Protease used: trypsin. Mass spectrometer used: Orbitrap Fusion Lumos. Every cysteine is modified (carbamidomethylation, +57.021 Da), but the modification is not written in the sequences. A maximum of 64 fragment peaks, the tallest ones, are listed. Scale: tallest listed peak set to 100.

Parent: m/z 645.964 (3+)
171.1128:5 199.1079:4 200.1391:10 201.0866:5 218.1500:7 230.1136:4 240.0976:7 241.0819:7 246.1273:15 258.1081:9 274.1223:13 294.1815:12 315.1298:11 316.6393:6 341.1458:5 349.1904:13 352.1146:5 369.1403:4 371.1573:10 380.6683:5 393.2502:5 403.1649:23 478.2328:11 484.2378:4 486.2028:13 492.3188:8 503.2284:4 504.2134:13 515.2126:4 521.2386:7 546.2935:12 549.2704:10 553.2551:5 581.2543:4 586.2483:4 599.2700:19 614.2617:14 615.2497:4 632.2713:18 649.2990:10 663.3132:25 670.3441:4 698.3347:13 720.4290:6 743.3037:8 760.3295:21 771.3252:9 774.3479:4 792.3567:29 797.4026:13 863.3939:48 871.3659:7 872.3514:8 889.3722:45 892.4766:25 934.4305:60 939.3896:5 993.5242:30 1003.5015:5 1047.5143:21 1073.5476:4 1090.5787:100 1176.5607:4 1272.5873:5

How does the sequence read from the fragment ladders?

Since the precursor at m/z 645.964 has charge 3+, its neutral mass is 1934.870 Da.

y ladder, starting at 19.018 for water plus a proton, read from the C-terminus:
y2 218.1500: +199.1322 = possibly A + K (order not shown)
y3 349.1904: +131.0404 = M
y4 478.2328: +129.0424 = E
y5 549.2704: +71.0376 = A
y6 663.3132: +114.0428 = N
y7 792.3567: +129.0435 = E
y8 863.3939: +71.0372 = A
y9 934.4305: +71.0366 = A
y10 1047.5143: +113.0838 = L/I
y11 1176.5607: +129.0464 = E
Subtract the last y ion from the whole peptide (MH+): 759.32 = unidentified residues

b series, reading in from the N-terminus, initial value a proton (1.007):
b2 274.1223: +273.1150 = possibly C(+57.02) + L/I, or S + W (order not shown)
b3 403.1649: +129.0426 = E
b4 504.2134: +101.0485 = T
b5 632.2713: +128.0579 = Q
b6 760.3295: +128.0582 = Q
b7 889.3722: +129.0427 = E

Together the steps give (273.1150 Da)ETQQELAAENAEM(199.1322 Da), with each open stretch written as its mass. L = Leu or Ile.

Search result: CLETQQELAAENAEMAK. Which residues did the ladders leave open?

C(cam)L weighs 273.115, for the gap of 273.1150.
AK weighs 199.132, for the gap of 199.1322.
Whole peptide: calculated 1934.871 Da, measured 1934.870.

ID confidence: very high
Peak assignments:
218.15  y2+
349.19  y3+
478.23  y4+
549.27  y5+
663.31  y6+
792.36  y7+
863.39  y8+
934.43  y9+
1047.51  y10+
1176.56  y11+
274.12  b2+
403.16  b3+
504.21  b4+
632.27  b5+
760.33  b6+
889.37  b7+
200.14  y2-H2O+
774.35  y7-H2O+
486.20  b4-H2O+
614.26  b5-H2O+
615.25  b5-NH3+
743.30  b6-NH3+
871.37  b7-H2O+
872.35  b7-NH3+
246.13  a2+
201.09  AE internal
230.11  TQ internal
240.10  QE-H2O internal
258.11  QE internal
315.13  AEN internal